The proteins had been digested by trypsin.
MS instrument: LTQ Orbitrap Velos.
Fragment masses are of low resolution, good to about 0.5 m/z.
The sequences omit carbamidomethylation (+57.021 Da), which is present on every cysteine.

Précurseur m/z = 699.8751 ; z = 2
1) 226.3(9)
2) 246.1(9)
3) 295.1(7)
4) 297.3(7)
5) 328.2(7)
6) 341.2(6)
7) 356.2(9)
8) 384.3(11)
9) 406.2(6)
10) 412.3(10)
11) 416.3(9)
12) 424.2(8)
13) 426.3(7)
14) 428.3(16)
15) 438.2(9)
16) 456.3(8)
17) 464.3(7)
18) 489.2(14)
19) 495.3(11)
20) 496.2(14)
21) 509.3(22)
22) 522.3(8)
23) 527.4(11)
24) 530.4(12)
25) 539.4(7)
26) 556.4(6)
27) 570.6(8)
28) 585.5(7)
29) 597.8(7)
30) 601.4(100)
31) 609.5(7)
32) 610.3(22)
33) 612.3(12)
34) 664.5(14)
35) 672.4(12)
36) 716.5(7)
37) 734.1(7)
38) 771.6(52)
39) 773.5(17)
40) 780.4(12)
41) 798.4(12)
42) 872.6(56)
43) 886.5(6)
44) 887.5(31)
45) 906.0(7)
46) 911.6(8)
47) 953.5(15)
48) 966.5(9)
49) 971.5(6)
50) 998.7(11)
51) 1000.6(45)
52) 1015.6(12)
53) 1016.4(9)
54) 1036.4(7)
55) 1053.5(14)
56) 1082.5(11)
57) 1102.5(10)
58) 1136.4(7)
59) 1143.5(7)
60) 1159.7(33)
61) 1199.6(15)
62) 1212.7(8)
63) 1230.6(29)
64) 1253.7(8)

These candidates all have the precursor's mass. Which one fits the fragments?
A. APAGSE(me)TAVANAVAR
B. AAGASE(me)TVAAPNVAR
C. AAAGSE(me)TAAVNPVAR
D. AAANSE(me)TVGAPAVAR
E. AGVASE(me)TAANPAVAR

A, APAGSE(me)TAVANAVAR. The number of matched b and y ions is 15 for A, 4 for B, 3 for C, 5 for D and 4 for E.

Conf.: 0.90
Labelled peaks:
246.1 y2+ +AR
416.3 y4+ +AV
530.4 y5+ +N
601.4 y6+ +A
771.6 y8+ +AV
872.6 y9+ +T
1015.6 y10+ +E(me)
1102.5 y11+ +S
1159.7 y12+ +G
1230.6 y13+ +A
664.5 y14++ +P
297.3 b4+
384.3 b5+ +S
527.4 b6+ +E(me)
798.4 b9+ +TAV
328.2 y3-NH3+
998.7 y10-NH3+
1212.7 y13-H2O+
509.3 b6-H2O+
610.3 b7-H2O+
780.4 b9-H2O+
966.5 b11-NH3+
1036.4 b12-H2O+
356.2 a5+